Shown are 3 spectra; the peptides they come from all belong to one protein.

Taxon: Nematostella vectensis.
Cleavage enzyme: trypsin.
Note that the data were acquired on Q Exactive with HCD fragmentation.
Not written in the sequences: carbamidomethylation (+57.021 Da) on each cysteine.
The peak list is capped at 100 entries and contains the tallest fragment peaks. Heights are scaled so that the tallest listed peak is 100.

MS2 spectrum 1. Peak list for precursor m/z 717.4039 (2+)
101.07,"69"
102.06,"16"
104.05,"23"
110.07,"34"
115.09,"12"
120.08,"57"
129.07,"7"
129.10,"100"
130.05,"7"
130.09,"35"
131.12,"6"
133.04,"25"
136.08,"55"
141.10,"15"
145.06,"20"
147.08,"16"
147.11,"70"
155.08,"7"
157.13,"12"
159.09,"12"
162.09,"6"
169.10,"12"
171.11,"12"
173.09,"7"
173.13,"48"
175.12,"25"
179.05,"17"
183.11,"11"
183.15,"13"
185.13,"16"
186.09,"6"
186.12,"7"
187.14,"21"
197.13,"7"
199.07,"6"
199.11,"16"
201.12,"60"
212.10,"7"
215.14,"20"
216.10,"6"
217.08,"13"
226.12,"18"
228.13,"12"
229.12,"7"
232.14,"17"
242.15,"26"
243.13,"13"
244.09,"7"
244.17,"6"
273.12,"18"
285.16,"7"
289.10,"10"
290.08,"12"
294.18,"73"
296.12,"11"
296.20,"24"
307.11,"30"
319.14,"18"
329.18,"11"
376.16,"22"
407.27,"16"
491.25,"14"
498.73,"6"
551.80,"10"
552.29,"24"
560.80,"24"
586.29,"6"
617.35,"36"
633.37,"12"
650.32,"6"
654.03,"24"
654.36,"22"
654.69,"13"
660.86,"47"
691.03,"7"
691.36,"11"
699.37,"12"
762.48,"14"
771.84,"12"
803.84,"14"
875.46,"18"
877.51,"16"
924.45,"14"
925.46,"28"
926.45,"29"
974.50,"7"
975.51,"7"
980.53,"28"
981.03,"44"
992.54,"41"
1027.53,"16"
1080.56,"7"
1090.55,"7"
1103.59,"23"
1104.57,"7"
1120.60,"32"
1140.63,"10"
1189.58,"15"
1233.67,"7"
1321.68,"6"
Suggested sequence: ISIQDDNKLIFK
Est. probability: 0.99
What each peak is:
147.11 y1
294.18 y2
407.27 y3
762.48 y6
877.51 y7
992.54 y8
1120.60 y9
560.80 y9++
1233.67 y10
617.35 y10++
660.86 y11++
201.12 b2
1027.53 b9
1140.63 b10
129.10 y1-H2O
130.09 y1-NH3
975.51 y8-NH3
551.80 y9-H2O++
552.29 y9-NH3++
183.11 b2-H2O
296.20 b3-H2O
173.13 a2
329.18 int SIQ
101.07 imm Q
120.08 imm F

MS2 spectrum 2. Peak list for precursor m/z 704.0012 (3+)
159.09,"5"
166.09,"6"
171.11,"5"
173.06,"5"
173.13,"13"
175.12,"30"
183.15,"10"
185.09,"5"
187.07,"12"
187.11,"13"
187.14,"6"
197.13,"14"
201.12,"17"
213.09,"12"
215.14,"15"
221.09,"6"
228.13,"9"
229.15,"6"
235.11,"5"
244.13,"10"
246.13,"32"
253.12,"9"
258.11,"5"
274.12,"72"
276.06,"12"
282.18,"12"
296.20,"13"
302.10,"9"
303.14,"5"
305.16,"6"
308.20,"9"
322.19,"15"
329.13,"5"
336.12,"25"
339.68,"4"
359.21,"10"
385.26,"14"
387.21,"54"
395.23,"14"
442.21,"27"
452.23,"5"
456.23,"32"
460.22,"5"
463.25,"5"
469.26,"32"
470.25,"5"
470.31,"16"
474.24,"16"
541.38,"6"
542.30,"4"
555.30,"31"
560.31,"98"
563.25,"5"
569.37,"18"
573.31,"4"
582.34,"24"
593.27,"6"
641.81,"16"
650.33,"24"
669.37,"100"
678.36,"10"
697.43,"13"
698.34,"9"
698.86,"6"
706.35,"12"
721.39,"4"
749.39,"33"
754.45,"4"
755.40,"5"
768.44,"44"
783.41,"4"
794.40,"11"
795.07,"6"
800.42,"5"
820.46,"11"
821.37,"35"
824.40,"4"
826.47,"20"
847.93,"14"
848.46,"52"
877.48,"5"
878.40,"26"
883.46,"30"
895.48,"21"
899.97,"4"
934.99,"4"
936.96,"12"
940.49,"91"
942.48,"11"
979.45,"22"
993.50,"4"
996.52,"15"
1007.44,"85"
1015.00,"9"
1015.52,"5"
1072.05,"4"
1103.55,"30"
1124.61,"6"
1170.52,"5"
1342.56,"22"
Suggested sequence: YREGSLDGEYGDVSLFFR
Est. probability: 0.99
What each peak is:
175.12 y1
322.19 y2
469.26 y3
582.34 y4
669.37 y5
768.44 y6
883.46 y7
940.49 y8
1103.55 y9
593.27 b5
706.35 b6
821.37 b7
878.40 b8
1007.44 b9
1170.52 b10
1342.56 b12
305.16 y2-NH3
452.23 y3-NH3
303.14 b2-NH3
678.36 a6
979.45 a9
302.10 int DGE
336.12 int YGD

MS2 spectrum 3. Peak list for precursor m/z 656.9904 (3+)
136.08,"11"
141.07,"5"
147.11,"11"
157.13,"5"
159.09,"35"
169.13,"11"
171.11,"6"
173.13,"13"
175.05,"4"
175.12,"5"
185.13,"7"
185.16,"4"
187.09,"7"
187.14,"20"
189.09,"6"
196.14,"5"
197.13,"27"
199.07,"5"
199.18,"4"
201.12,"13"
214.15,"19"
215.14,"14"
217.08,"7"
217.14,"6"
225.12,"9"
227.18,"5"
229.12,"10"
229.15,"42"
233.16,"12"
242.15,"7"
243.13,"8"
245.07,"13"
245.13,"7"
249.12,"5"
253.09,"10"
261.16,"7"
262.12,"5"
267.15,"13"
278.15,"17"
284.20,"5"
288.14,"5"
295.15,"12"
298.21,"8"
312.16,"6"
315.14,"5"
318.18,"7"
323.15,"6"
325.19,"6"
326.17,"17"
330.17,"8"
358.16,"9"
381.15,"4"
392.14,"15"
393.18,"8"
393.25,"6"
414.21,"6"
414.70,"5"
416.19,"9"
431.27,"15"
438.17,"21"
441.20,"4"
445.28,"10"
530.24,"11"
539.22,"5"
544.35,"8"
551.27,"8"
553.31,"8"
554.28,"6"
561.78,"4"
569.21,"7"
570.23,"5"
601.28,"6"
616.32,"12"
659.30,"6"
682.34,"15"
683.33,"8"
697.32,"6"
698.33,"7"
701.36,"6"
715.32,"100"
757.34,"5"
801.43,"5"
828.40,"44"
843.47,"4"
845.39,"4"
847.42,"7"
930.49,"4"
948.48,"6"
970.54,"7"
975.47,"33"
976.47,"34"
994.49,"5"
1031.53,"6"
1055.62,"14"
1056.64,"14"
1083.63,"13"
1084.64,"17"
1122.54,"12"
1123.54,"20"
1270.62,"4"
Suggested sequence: QLTLDEFFFIGGAHDMK
Est. probability: 0.99
What each peak is:
147.11 y1
278.15 y2
393.18 y3
530.24 y4
601.28 y5
715.32 y7
358.16 y7++
828.40 y8
414.70 y8++
975.47 y9
1122.54 y10
561.78 y10++
757.34 y13++
242.15 b2
847.42 b7
994.49 b8
697.32 y7-H2O
225.12 b2-NH3
325.19 b3-H2O
326.17 b3-NH3
554.28 b5-NH3
682.34 b6-H2O
683.33 b6-NH3
976.47 b8-H2O
1123.54 b9-H2O
214.15 a2
312.16 int TLD-H2O
318.18 int FIG
323.15 int GGAH
330.17 int TLD
381.15 int GAHD
392.14 int DEF
539.22 int DEFF

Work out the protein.
Neurexin-4 (NEMVEDRAFT_v1g240263, A7RRW5).

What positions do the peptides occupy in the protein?
QLTLDEFFFIGGAHDMK (181-197), YREGSLDGEYGDVSLFFR (682-699), ISIQDDNKLIFK (936-947).

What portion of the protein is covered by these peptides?
4% coverage, from 47 of 1177 residues.